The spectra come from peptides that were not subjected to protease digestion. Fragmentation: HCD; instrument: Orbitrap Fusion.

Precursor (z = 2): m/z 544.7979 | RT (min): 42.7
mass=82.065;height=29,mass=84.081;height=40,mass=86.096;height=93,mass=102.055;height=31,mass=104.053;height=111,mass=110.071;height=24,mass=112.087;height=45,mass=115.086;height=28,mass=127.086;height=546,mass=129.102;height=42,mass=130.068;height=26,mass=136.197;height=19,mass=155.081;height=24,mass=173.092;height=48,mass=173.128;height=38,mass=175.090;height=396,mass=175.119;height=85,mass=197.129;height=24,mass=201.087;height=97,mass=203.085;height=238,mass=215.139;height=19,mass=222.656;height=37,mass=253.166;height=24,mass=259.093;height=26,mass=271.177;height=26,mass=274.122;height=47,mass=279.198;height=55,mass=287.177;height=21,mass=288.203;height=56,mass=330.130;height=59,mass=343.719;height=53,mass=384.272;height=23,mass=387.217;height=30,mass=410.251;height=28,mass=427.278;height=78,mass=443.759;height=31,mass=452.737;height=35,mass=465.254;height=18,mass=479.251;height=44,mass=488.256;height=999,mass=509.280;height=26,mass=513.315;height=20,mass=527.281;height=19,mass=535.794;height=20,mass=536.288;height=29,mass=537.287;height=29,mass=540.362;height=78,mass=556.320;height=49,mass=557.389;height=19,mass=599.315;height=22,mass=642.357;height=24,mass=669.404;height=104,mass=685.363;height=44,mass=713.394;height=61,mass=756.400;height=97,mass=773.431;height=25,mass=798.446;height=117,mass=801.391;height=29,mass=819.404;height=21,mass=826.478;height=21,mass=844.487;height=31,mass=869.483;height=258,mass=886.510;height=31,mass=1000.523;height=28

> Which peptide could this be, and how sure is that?
#1 AMAEEIRRL | 99%

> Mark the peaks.
m/z 288.20: y2
m/z 557.39: y4
m/z 279.20: y4++
m/z 343.72: y5++
m/z 886.51: y7
m/z 443.76: y7++
m/z 509.28: y8++
m/z 203.09: b2
m/z 274.12: b3
m/z 801.39: b7
m/z 479.25: b8++
m/z 271.18: y2-NH3
m/z 427.28: y3-NH3
m/z 540.36: y4-NH3
m/z 669.40: y5-NH3
m/z 798.45: y6-NH3
m/z 869.48: y7-NH3
m/z 1000.52: y8-NH3
m/z 175.09: a2
m/z 535.79: precursor-H2O++
m/z 536.29: precursor-NH3++
m/z 173.09: internal-AE-CO
m/z 201.09: internal-AE
m/z 259.09: internal-EE
m/z 330.13: internal-AEE
m/z 86.10: immonium L/I
m/z 102.06: immonium E
m/z 104.05: immonium M
m/z 112.09: immonium R-NH3

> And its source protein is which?
Mitofusin-2 (MFN2, O95140), residues 433 to 441.

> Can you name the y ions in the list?
y2, y4, y5, y7 and y8.

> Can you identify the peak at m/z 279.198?
m/z 279.198 is due to y4++, that is, the last 4 residues (IRRL), charge 2+.